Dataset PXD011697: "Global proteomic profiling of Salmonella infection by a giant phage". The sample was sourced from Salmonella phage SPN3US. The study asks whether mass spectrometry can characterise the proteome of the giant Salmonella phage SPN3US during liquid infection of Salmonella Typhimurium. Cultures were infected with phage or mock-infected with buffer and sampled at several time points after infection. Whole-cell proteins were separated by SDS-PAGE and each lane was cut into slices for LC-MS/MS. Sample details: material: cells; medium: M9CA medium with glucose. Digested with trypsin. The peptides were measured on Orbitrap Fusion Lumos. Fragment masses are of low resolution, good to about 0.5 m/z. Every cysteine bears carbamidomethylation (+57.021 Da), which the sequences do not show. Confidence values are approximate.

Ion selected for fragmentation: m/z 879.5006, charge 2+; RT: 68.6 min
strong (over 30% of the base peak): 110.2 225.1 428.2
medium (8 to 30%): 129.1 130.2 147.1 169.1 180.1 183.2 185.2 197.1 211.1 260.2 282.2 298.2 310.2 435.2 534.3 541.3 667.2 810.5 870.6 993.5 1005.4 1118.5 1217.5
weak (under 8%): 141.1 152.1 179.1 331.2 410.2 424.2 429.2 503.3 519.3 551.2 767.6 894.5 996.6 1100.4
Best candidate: HSPLVNNGEGLVLPALK
Assignment confidence: 99%
Modified residues: none
Precursor error: +1.8 ppm
Explained intensity: 63%
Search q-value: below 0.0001
Precursor neutral mass: 1756.987 Da
Residues whose order the peaks leave open: H1-S2, P3-L4, G8-E9
Labelled peaks:
mz,ion
129.1,y1-H2O
147.1,y1
197.1,a2
225.1,b2
260.2,y2
331.2,y3
410.2,y4-H2O
428.2,y4
429.2,y4 13C
435.2,b4
503.3,b10^2
534.3,b5
541.3,y5
767.6,y15^2
810.5,y8
870.6,prec-H2O^2
996.6,y10
1005.4,b10
1100.4,b11-H2O
1118.5,b11
1217.5,b12